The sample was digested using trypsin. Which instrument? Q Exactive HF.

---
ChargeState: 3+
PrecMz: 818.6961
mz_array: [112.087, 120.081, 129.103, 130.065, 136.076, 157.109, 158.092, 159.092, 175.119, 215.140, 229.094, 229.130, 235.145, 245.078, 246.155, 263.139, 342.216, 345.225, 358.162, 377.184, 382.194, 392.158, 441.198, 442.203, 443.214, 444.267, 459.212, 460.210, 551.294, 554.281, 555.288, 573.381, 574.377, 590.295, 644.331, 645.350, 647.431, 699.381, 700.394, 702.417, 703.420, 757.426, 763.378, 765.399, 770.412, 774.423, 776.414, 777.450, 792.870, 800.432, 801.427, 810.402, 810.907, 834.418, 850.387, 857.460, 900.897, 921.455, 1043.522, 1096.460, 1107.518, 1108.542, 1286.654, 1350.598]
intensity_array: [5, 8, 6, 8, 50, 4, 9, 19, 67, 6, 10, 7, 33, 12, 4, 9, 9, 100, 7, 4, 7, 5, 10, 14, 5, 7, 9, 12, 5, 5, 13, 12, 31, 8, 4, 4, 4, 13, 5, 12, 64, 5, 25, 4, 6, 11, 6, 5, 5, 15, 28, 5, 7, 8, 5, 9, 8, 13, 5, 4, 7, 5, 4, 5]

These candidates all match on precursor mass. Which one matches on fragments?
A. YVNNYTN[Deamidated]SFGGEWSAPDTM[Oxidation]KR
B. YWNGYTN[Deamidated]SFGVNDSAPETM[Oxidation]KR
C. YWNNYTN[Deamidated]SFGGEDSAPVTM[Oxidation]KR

YVNNYTN[Deamidated]SFGGEWSAPDTM[Oxidation]KR, listed as A.

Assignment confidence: 95%
Peak assignments: {"imm(R-NH3)": 112.09, "imm(F)": 120.08, "imm(Y)": 136.08, "y1-H2O": 157.11, "y1-NH3": 158.09, "imm(W)": 159.09, "y1": 175.12, "a2": 235.15, "b2": 263.14, "b3": 377.18, "y6++": 382.19, "internal-NNY": 392.16, "y4": 551.29, "y6-CH4SO": 699.38, "y6": 763.38, "y7-CH4SO": 770.41, "y14++": 792.87, "y7": 834.42, "y15++": 850.39, "y16++": 900.90, "y8": 921.46, "y9-CH4SO": 1043.52, "y19++": 1096.46, "y9": 1107.52, "y12": 1350.60}